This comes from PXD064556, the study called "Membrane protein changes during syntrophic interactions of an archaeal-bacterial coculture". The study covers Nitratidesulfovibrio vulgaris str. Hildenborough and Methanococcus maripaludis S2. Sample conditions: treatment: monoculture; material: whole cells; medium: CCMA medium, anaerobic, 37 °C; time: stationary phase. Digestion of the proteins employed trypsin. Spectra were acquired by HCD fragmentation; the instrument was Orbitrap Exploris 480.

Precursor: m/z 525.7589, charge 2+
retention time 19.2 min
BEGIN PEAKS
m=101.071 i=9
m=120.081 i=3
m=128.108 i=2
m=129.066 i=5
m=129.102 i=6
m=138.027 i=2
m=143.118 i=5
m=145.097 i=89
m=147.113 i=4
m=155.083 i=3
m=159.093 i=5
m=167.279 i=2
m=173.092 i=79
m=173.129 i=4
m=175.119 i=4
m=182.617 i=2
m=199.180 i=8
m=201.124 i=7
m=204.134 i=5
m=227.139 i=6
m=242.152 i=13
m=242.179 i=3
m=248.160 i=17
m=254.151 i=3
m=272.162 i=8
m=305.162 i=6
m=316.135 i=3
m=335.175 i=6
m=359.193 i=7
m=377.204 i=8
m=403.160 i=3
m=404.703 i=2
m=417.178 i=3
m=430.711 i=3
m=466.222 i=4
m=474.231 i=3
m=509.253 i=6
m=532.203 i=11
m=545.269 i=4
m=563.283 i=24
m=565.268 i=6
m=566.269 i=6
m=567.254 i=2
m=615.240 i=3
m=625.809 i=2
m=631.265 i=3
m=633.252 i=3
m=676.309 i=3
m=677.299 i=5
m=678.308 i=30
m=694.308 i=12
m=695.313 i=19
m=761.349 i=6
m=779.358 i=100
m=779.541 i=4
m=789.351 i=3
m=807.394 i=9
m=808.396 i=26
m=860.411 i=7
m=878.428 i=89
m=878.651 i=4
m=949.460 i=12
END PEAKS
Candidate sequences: {"TAVTDWETK": 0.99}
Matched intensity: 72%; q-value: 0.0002; From protein: Glutamine synthetase (glnA, O59648); Protein positions: 433-441; Measured neutral mass: 1049.503 Da; Stretches of unproven order: none
Ion assignments:
BEGIN PEAKS
m=101.071 i=9 [?]
m=120.081 i=3 [?]
m=128.108 i=2 [?]
m=129.066 i=5 [?]
m=129.102 i=6 [y1-H2O]
m=138.027 i=2 [?]
m=143.118 i=5 [?]
m=145.097 i=89 [a2]
m=147.113 i=4 [y1]
m=155.083 i=3 [b2-H2O]
m=159.093 i=5 [immonium W]
m=167.279 i=2 [?]
m=173.092 i=79 [b2]
m=173.129 i=4 [internal VT-CO]
m=175.119 i=4 [?]
m=182.617 i=2 [?]
m=199.180 i=8 [?]
m=201.124 i=7 [internal VT]
m=204.134 i=5 [?]
m=227.139 i=6 [?]
m=242.152 i=13 [?]
m=242.179 i=3 [?]
m=248.160 i=17 [y2]
m=254.151 i=3 [b3-H2O]
m=272.162 i=8 [b3]
m=305.162 i=6 [?]
m=316.135 i=3 [?]
m=335.175 i=6 [?]
m=359.193 i=7 [y3-H2O]
m=377.204 i=8 [y3]
m=403.160 i=3 [internal TDW]
m=404.703 i=2 [?]
m=417.178 i=3 [internal WET]
m=430.711 i=3 [y7-H2O²⁺]
m=466.222 i=4 [?]
m=474.231 i=3 [?]
m=509.253 i=6 [?]
m=532.203 i=11 [internal TDWE]
m=545.269 i=4 [y4-H2O]
m=563.283 i=24 [y4]
m=565.268 i=6 [?]
m=566.269 i=6 [?]
m=567.254 i=2 [?]
m=615.240 i=3 [?]
m=625.809 i=2 [?]
m=631.265 i=3 [?]
m=633.252 i=3 [?]
m=676.309 i=3 [?]
m=677.299 i=5 [?]
m=678.308 i=30 [y5]
m=694.308 i=12 [?]
m=695.313 i=19 [?]
m=761.349 i=6 [y6-H2O]
m=779.358 i=100 [y6]
m=779.541 i=4 [?]
m=789.351 i=3 [?]
m=807.394 i=9 [?]
m=808.396 i=26 [?]
m=860.411 i=7 [y7-H2O]
m=878.428 i=89 [y7]
m=878.651 i=4 [?]
m=949.460 i=12 [y8]
END PEAKS
Apparently also in the isolation window: GAIIETEMGK, 2+, precursor 524.77. Ions: b2 129.066, y2 204.134, b3 242.152, y3 335.175, y5 565.268, y6 694.308, y7 807.394